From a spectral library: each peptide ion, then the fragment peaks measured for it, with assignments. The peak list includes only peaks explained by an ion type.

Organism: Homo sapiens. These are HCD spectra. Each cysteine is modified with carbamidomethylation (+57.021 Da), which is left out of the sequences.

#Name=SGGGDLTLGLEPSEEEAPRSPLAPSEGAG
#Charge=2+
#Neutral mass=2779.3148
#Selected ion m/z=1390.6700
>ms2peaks
1780.835|1.00 "y18"
517.225|0.67 "y6"
1138.583|0.61 "y12"
570.250|0.48 "b7-H2O"
374.130|0.46 "b5"
588.262|0.39 "b7"
442.191|0.38 "internal PSEGA"
356.120|0.36 "b5-H2O"
683.338|0.31 "b8-H2O"
740.358|0.30 "b9-H2O"
853.446|0.26 "b10-H2O"
1209.630|0.25 "y13"
469.201|0.22 "b6-H2O"
2080.007|0.21 "b21"
1909.869|0.21 "y19"
758.370|0.18 "b9"
1338.666|0.18 "y14"
287.098|0.17 "internal GGGD"
487.215|0.17 "b6"
701.349|0.15 "b8"
314.134|0.14 "internal EPS"
459.218|0.13 "a6"
1000.490|0.13 "b11"
343.161|0.13 "internal GGDL"
1467.714|0.12 "y15"
982.479|0.12 "b11-H2O"
871.456|0.12 "b10"
185.092|0.10 "internal PS"
230.078|0.10 "internal GGD"
296.125|0.10 "internal EPS-H2O"
798.407|0.10 "y9"
187.071|0.09 "internal EG"
272.162|0.09 "internal TLG"
215.139|0.09 "internal LT"
171.112|0.08 "internal LG"
Posterior probability: 99%

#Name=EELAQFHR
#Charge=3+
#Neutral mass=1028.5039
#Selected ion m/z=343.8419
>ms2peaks
175.119|1.00 "y1"
459.245|0.94 "y3"
285.642|0.47 "y4-NH3 2+"
658.341|0.42 "y5"
587.304|0.39 "y4"
329.674|0.38 "y5 2+"
120.081|0.37 "imm. F"
110.071|0.31 "imm. H"
101.071|0.30 "imm. Q"
312.177|0.30 "y2"
157.133|0.29 "internal LA-CO"
200.103|0.28 "internal AQ"
102.055|0.27 "a1"
570.277|0.26 "y4-NH3"
241.081|0.21 "b2-H2O"
185.128|0.14 "internal LA"
230.127|0.12 "y3 2+"
294.156|0.12 "y4 2+"
158.092|0.10 "y1-NH3"
313.186|0.09 "internal LAQ"
231.094|0.09 "a2"
156.592|0.09 "y2 2+"
641.314|0.08 "y5-NH3"
112.087|0.08 "imm. R-NH3"
295.149|0.07 "y2-NH3"
Posterior probability: 99%

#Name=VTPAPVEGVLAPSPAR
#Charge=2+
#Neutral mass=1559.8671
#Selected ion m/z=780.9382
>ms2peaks
527.295|1.00 "y5"
711.417|0.81 "y7"
169.134|0.64 "internal PV-CO"
598.335|0.62 "y6"
1192.679|0.57 "y12"
169.098|0.49 "internal PA"
996.555|0.48 "y10"
867.512|0.44 "y9"
197.130|0.42 "internal PV"
141.103|0.38 "internal PA-CO"
326.173|0.30 "internal PVE"
173.129|0.24 "a2"
175.120|0.20 "y1"
201.124|0.16 "b2"
383.194|0.16 "internal PVEG"
810.484|0.15 "y8"
280.166|0.14 "b3-H2O"
365.220|0.14 "internal PAPV"
482.264|0.14 "internal PVEGV"
270.146|0.14 "internal TPA"
1360.759|0.08 "y14"
595.346|0.07 "internal PVEGVL"
343.210|0.07 "y3"
268.166|0.05 "internal APV"
266.150|0.05 "internal PAP"
341.218|0.05 "internal GVLA"
298.178|0.04 "b3"
183.113|0.03 "b2-H2O"
Posterior probability: 99%

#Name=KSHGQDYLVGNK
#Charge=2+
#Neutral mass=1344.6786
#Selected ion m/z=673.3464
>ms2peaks
129.102|1.00 "y1-H2O"
318.177|0.78 "y3"
417.245|0.41 "y4"
565.783|0.39 "y10 2+"
993.500|0.39 "y9"
147.113|0.38 "y1"
261.156|0.35 "y2"
929.447|0.32 "b8"
225.098|0.27 "internal SH"
130.086|0.21 "y1-NH3"
816.362|0.21 "b7"
1028.516|0.20 "b9"
244.129|0.15 "y2-NH3"
110.071|0.15 "imm. H"
353.194|0.14 "b3"
301.151|0.13 "y3-NH3"
609.299|0.13 "y11 2+"
1085.541|0.13 "b10"
693.394|0.13 "y6"
653.299|0.13 "b6"
901.454|0.13 "a8"
1217.591|0.13 "y11"
530.330|0.11 "y5"
198.124|0.11 "b2-H2O"
400.219|0.11 "y4-NH3"
1200.561|0.10 "y11-NH3"
488.254|0.10 "y9-H2O 2+"
465.227|0.09 "b8 2+"
808.424|0.09 "y7"
195.087|0.08 "internal HG"
1130.561|0.08 "y10"
1000.520|0.08 "a9"
216.135|0.08 "b2"
335.183|0.07 "b3-H2O"
136.076|0.07 "imm. Y"
408.685|0.07 "b7 2+"
Posterior probability: 99%

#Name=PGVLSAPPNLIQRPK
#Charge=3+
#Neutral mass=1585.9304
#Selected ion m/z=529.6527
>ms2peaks
531.826|1.00 "y9 2+"
667.902|0.66 "y12 2+ M+1"
667.406|0.61 "y12 2+"
155.082|0.49 "b2"
254.150|0.48 "b3"
745.447|0.48 "y14 2+"
611.362|0.33 "y11 2+ M+1"
610.863|0.25 "y11 2+"
525.306|0.24 "b6"
641.414|0.21 "y5"
717.440|0.20 "y13 2+ M+1"
1062.645|0.20 "y9"
716.939|0.20 "y13 2+"
367.236|0.19 "b4"
965.593|0.18 "y8"
507.296|0.14 "b6-H2O"
567.349|0.08 "y10 2+"
833.458|0.07 "b9"
754.503|0.07 "y6"
226.155|0.07 "a3"
309.158|0.06 "internal PPN"
127.088|0.05 "a2"
523.314|0.05 "y9-NH3 2+"
377.754|0.05 "y6 2+"
497.310|0.05 "a6"
244.166|0.05 "y2"
228.136|0.04 "internal NL"
Posterior probability: 99%